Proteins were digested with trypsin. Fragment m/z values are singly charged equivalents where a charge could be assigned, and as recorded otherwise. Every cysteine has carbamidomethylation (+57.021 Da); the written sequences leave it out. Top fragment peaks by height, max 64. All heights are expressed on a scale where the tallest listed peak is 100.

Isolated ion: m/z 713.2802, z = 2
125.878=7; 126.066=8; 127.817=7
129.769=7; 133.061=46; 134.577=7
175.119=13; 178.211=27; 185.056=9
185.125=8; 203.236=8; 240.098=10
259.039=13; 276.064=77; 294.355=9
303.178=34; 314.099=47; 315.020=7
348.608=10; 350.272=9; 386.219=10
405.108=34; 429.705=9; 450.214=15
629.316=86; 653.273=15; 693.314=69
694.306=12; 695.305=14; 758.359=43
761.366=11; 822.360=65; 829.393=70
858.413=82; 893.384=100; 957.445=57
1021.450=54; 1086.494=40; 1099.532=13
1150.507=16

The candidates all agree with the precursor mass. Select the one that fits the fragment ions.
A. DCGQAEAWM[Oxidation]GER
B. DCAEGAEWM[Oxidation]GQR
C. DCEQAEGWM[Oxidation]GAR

DCEQAEGWM[Oxidation]GAR, option C.

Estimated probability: 0.99
Fragment ions:
y1 +R 175.12
y3 +GA 303.18
y4 +M[Oxidation] 450.21
y6 +GW 693.31
y7 +E 822.36
y8 +A 893.38
y9 +Q 1021.45
y10 +E 1150.51
b2 +DC 276.06
b3 +E 405.11
y6-CH4SO 629.32
y7-CH4SO 758.36
y8-CH4SO 829.39
y10-CH4SO 1086.49